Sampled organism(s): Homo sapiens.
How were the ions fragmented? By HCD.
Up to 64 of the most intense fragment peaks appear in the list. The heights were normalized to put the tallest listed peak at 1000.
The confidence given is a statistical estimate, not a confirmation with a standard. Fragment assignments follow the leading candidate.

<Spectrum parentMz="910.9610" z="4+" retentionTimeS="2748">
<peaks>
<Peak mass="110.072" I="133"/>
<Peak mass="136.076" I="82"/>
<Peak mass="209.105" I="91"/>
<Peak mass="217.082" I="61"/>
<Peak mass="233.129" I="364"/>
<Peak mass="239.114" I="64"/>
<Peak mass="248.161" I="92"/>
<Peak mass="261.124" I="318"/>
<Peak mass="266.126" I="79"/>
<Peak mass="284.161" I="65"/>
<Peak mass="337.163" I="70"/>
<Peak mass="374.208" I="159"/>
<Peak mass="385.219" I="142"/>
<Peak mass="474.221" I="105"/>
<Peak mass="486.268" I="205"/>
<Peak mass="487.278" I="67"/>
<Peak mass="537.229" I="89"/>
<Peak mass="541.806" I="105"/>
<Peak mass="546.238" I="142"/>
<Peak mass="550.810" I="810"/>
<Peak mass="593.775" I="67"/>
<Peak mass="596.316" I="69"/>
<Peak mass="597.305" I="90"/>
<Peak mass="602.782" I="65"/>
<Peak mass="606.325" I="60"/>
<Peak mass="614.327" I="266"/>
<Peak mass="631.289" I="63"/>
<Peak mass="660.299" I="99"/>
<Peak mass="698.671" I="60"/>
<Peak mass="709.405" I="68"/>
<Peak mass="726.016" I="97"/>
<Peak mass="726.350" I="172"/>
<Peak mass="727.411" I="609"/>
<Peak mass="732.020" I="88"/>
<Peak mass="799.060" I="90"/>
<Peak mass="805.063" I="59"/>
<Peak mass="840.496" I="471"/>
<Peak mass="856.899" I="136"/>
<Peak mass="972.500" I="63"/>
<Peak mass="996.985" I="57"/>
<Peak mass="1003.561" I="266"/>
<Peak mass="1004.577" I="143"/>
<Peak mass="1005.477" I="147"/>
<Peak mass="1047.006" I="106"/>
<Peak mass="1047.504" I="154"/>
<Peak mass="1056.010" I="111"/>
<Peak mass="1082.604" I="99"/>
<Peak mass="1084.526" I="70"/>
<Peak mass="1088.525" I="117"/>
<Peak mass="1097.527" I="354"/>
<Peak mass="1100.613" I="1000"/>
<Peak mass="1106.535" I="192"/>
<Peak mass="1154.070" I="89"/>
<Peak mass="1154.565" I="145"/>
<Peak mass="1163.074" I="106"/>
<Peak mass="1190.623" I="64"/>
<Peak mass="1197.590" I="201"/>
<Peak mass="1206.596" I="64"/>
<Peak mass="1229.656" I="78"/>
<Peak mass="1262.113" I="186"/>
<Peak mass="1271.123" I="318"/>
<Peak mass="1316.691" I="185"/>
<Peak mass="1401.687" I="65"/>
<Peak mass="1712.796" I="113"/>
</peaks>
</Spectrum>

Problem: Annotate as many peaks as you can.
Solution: 110.072 immonium H | 136.076 immonium Y | 209.105 b_2 | 217.082 int SE | 233.129 int PY-CO | 239.114 int TH | 248.161 y_2 | 261.124 int PY | 266.126 b_3 | 337.163 b_4 | 374.208 int PYI | 385.219 y_3 | 474.221 b_5 | 486.268 y_4 | 537.229 b_10-H2O²⁺ | 541.806 y_9-H2O²⁺ | 546.238 b_10²⁺ | 550.810 y_9²⁺ | 593.775 b_11-H2O²⁺ | 596.316 y_5-H2O | 597.305 y_5-NH3 | 602.782 b_11²⁺ | 606.325 y_10-H2O²⁺ | 614.327 y_5 | 631.289 b_12²⁺ | 660.299 b_6 | 709.405 y_6-H2O | 727.411 y_6 | 840.496 y_7 | 856.899 b_16²⁺ | 1003.561 y_8 | 1005.477 b_19²⁺ | 1047.006 b_20-H2O²⁺ | 1047.504 b_20-NH3²⁺ | 1056.010 b_20²⁺ | 1082.604 y_9-H2O | 1097.527 b_21-H2O²⁺ | 1100.613 y_9 | 1106.535 b_21²⁺ | 1154.070 b_22-H2O²⁺ | 1154.565 b_22-NH3²⁺ | 1163.074 b_22²⁺ | 1190.623 y_21²⁺ | 1197.590 b_23-H2O²⁺ | 1206.596 b_23²⁺ | 1229.656 y_10 | 1262.113 b_24-H2O²⁺ | 1271.123 b_24²⁺ | 1316.691 y_11 | 1712.796 b_16

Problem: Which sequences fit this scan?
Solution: AHGAHWTENSLGNSLHPTVTTISEPYIIQTHTK [confident]

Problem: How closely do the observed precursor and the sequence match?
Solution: The error is +2.2 ppm, given a calculated m/z of 910.9590.

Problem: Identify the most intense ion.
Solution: At m/z 1100.613: y_9, corresponding to the last 9 residues (PYIIQTHTK), charge 1+.

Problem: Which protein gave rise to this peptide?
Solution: Leucine-rich repeat-containing protein 4 (LRRC4, Q9HBW1), residues 613 to 645.

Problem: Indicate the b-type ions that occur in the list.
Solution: b2, b3, b4, b5, b6, b10, b11, b12, b16, b19, b20, b21, b22, b23 and b24.